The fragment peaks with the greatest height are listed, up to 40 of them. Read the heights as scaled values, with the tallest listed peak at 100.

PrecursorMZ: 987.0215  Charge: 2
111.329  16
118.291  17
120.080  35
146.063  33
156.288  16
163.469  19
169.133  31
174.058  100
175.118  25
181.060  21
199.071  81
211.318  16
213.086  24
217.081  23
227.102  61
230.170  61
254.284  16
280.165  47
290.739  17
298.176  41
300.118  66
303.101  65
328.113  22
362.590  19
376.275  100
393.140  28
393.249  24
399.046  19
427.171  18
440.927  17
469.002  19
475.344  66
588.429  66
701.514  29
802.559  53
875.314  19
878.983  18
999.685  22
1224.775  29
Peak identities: y1 +K[+229.1629] (376.275); y2 +V (475.344); y3 +L (588.429); y4 +L (701.514); y5 +T (802.559); y9 (1224.775); b1 +[+42.0106]-M (174.058); b2 +E (303.101); a1 (146.063); internal PVT-H2O (280.165); internal PVT (298.176); tag ion (230.170)
Proposed peptides:
* [+42.0106]-MESETEPEPVTLLVK[+229.1629], probability 99%
Chemical formula: C84[13C]4H146N17[15N]O30S
Precursor error: +0.4 ppm
Protein: Homocysteine-responsive endoplasmic reticulum-resident ubiquitin-like domain member 1 protein (HERPUD1, Q15011)
Location: 1-15
Species: Homo sapiens

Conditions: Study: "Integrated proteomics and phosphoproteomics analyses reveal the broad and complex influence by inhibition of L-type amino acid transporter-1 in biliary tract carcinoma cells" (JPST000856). The sample analysed here came from Homo sapiens. Sample conditions: strain: KKU-100; material: biliary tract cancer cells; extract: whole proteome. Cleavage enzyme: trypsin. What were the spectra measured on? Q Exactive.